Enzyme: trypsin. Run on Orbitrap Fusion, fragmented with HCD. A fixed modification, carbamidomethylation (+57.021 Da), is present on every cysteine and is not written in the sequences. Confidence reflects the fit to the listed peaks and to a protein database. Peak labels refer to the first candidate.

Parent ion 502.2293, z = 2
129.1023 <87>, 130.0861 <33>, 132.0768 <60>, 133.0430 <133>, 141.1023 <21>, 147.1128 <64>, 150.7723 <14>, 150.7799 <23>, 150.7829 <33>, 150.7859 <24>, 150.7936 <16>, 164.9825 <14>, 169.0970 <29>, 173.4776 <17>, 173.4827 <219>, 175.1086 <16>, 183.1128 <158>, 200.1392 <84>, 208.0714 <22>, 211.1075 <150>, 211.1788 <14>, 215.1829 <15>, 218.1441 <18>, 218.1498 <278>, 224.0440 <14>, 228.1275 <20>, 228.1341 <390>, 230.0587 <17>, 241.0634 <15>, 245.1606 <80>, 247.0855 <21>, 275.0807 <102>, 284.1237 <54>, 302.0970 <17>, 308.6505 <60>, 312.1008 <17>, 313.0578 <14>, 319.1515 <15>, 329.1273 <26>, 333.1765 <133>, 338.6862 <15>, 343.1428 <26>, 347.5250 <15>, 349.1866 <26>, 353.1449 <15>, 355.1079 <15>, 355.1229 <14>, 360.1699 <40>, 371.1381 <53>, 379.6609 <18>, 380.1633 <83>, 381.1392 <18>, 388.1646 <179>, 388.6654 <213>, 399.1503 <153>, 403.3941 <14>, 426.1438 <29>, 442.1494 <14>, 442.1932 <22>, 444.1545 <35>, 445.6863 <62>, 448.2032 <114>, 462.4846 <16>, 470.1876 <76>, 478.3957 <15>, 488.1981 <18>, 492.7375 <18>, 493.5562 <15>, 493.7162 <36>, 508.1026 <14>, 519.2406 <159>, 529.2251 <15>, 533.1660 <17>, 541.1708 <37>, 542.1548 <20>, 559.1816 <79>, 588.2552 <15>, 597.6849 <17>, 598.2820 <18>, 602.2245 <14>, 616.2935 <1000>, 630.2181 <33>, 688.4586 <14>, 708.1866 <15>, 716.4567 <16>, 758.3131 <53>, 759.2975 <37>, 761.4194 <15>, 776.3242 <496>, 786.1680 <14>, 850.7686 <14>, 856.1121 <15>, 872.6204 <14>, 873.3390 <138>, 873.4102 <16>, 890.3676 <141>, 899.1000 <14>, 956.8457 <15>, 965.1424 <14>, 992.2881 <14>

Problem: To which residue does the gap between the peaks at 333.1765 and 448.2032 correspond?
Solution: The difference is 115.0267, which corresponds to aspartate (D), residue mass 115.0269.

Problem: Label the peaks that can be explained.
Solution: y1-18 (129.10), y1-17 (130.09), imm C(cam) (133.04), int PA-28 (141.10), y1 (147.11), int PA (169.10), a2 (200.14), b2-17 (211.11), y2 (218.15), b2 (228.13), int NC-28 (247.09), int NC (275.08), int PAD (284.12), int ADD (302.10), y6^2 (308.65), int CPA (329.13), y3 (333.18), a3 (360.17), b3-17 (371.14), y7-18^2 (379.66), b3 (388.16), y7^2 (388.67), int PADD (399.15), int CPAD (444.15), y8^2 (445.69), y4 (448.20), int PADDA (470.19), precursor-17^2 (493.72), y5 (519.24), y6-18 (598.28), y6 (616.29), y7-18 (758.31), y7-17 (759.30), y7 (776.32), y8-17 (873.34), y8 (890.37)

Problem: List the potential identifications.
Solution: LNCPADDAK
P(correct): 0.99